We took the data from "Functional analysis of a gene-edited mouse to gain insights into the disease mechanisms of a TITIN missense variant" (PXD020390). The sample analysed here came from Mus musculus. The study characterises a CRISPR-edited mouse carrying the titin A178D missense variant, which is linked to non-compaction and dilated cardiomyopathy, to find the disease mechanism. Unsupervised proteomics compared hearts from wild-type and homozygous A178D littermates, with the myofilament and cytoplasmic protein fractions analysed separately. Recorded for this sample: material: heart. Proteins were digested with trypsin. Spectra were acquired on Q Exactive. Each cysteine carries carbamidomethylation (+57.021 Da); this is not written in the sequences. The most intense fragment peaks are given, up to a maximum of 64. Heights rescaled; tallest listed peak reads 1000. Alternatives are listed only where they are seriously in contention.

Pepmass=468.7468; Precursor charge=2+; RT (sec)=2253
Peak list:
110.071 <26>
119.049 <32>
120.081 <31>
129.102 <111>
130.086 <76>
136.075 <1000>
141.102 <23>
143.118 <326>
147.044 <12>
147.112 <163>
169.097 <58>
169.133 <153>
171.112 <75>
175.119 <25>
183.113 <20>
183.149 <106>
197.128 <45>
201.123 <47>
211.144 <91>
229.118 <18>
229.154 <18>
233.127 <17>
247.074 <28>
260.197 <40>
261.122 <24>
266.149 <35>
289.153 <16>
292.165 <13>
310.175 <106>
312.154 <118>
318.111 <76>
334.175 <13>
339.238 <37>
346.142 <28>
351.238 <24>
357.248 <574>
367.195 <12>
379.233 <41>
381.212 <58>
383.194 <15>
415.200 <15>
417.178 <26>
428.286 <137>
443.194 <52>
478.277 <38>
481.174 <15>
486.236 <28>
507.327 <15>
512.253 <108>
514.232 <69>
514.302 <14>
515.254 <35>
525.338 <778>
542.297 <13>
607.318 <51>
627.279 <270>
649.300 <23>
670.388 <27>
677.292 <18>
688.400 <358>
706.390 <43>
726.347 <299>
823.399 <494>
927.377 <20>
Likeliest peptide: LPVDMAYK, 0.99
Elemental formula: C43H69N9O12S
Theoretical neutral mass: 935.4786 Da
Precursor mass error: +0.4 ppm
Backbone bonds with an ion: 7 of 7
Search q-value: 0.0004
Observed mass: 935.479 Da
Peak annotations: imm Y 136.075 | y7 823.399 | y6 726.347 | y5 627.279 | y1 147.112 | internal-PV-CO 169.133 | internal-PVD 312.154 | y1-H2O 129.102 | y4 512.253 | y2 310.175 | a2 183.149 | b2 211.144 | y1-NH3 130.086 | internal-DMA 318.111 | internal-PVDMA 514.232 | y3 381.212 | internal-PVDM 443.194 | internal-PV 197.128 | internal-DM 247.074 | internal-VDM 346.142 | internal-VDMA 417.178 | internal-PVDMAY 677.292 | internal-DMAY 481.174 | y2-H2O 292.165